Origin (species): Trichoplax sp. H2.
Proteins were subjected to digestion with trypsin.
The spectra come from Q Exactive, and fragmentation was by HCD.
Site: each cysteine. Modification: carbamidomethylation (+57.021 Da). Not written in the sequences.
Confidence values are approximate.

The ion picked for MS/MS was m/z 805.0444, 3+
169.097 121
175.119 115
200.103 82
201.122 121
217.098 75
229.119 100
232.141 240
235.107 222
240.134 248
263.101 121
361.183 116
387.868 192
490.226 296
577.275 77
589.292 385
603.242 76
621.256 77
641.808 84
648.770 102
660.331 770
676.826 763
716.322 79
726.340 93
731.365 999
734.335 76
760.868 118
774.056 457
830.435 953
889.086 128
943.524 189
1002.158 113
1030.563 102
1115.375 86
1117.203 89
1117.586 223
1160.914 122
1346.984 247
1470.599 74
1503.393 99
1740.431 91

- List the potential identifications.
  SGTEM[+15.9949]VLADDNFSSIVAAVEEGR (confidence 99%)

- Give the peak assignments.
  y1 (175.119); SI internal (201.122); FS-H2O internal (217.098); VE internal (229.119); y2 (232.141); FS internal (235.107); y3 (361.183); y4 (490.226); y5 (589.292); b6-H2O (603.242); b6 (621.256); y6 (660.331); b7-H2O (716.322); y7 (731.365); b7 (734.335); y8 (830.435); y9 (943.524); y10 (1030.563); y11 (1117.586); b14 (1470.599)

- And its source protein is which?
  Calcium-transporting ATPase (TRIADDRAFT_28963, B3S4L8, Trichoplax adhaerens), residues 728 to 750.